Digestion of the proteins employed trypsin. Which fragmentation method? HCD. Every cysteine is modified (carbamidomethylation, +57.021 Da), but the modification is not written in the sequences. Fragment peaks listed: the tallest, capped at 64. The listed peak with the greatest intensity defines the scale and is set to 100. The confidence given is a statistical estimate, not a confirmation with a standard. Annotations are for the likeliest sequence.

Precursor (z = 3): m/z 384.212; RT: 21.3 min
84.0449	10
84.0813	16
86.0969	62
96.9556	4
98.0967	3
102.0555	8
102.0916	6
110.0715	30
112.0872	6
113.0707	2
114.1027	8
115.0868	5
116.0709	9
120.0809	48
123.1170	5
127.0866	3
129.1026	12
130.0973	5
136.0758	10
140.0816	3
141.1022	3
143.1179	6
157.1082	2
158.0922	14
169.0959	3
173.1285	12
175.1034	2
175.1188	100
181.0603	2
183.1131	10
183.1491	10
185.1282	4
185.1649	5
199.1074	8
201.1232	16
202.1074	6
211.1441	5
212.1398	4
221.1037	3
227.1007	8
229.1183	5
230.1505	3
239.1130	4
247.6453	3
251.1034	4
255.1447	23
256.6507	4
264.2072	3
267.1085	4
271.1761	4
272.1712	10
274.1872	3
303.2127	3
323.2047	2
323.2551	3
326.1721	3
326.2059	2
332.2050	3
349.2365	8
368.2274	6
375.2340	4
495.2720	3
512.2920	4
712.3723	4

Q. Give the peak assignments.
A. [(84.0449, "imm. E-H2O"), (86.0969, "imm. L/I"), (102.0555, "imm. E"), (110.0715, "imm. H"), (112.0872, "imm. R-NH3"), (157.1082, "y1-H2O"), (158.0922, "y1-NH3"), (173.1285, "internal-TV-CO"), (175.1188, "y1"), (183.1131, "internal-TV-H2O"), (185.1282, "internal-IA"), (199.1074, "a2"), (201.1232, "internal-TV"), (221.1037, "internal-HT-H2O"), (227.1007, "b2"), (229.1183, "internal-EV"), (239.1130, "internal-HT"), (247.6453, "y4-H2O^2+"), (256.6507, "y4^2+"), (267.1085, "internal-EH"), (274.1872, "y2"), (326.1721, "b3"), (375.2340, "y3"), (495.2720, "y4-NH3"), (512.2920, "y4"), (712.3723, "y6")]

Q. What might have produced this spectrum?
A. PEVIAEHTVR (0.99)

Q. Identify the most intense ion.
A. The annotation at m/z 175.1188 is y1, which stands for the last residue (R), charge 1+.

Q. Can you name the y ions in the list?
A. y1, y2, y3, y4 and y6.

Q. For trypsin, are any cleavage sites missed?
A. Zero.